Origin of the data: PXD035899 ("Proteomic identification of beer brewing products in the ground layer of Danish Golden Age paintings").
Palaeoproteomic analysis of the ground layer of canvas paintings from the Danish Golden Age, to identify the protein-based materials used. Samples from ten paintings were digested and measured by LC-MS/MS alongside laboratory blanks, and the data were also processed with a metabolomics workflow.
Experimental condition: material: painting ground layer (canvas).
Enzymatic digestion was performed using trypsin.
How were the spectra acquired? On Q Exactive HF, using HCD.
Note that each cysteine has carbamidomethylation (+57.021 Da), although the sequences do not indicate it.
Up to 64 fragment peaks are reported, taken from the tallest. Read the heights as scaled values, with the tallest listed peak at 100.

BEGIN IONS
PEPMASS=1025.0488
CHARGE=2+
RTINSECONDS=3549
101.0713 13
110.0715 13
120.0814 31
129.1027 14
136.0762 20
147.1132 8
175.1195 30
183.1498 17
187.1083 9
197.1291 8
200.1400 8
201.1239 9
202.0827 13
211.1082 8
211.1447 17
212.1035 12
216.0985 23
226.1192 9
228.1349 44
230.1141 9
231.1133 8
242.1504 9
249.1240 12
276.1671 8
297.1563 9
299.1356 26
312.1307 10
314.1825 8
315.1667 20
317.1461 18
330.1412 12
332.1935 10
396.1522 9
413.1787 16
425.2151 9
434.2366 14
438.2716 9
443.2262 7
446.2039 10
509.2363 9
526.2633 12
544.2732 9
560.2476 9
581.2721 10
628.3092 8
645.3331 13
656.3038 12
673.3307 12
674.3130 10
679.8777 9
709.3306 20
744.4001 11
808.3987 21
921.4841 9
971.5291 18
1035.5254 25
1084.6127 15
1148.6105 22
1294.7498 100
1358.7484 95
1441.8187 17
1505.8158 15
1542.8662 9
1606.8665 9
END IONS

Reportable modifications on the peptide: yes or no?
Affirmative: oxidation on M14.

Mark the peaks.
175.1195 = y1+ +R, 276.1671 = y2+ +T, 434.2366 = y4+ +SA, 581.2721 = y5+ +M(ox), 709.3306 = y6+ +Q, 808.3987 = y7+ +V, 921.4841 = y8+ +I, 1035.5254 = y9+ +N, 1148.6105 = y10+ +L, 1358.7484 = y12+ +PI, 679.8777 = y12++, 1505.8158 = y13+ +F, 1606.8665 = y14+ +T, 228.1349 = b2+ +LN, 315.1667 = b3+ +S, 443.2262 = b4+ +Q, 544.2732 = b5+ +T, 645.3331 = y6-CH4SO+, 971.5291 = y9-CH4SO+, 1084.6127 = y10-CH4SO+, 1294.7498 = y12-CH4SO+, 1441.8187 = y13-CH4SO+, 744.4001 = y13-H2O++, 1542.8662 = y14-CH4SO+, 211.1082 = b2-NH3+, 297.1563 = b3-H2O+, 425.2151 = b4-H2O+, 526.2633 = b5-H2O+, 673.3307 = b6-H2O+, 674.3130 = b6-NH3+, 200.1400 = a2+, 183.1498 = internal PI-CO, 202.0827 = internal NS, 211.1447 = internal PI, 212.1035 = internal QT-H2O, 216.0985 = internal SQ, 230.1141 = internal QT, 231.1133 = internal TF-H2O, 249.1240 = internal TF, 299.1356 = internal SQT-H2O, 312.1307 = internal NSQ-H2O, 317.1461 = internal SQT, 330.1412 = internal NSQ, 438.2716 = internal PILN, 101.0713 = Imm-Q, 120.0814 = Imm-F

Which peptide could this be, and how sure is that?
LNSQTFPILNIVQM(ox)SATR
Confidence in the match: 99%
Other contenders: nothing close

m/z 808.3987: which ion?
m/z 808.3987: y7+, the last 7 residues (VQMSATR), charge 1+.

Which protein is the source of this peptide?
Triticin (B2CGM5, Triticum aestivum), residues 416 to 433 (shared; other genes: 6).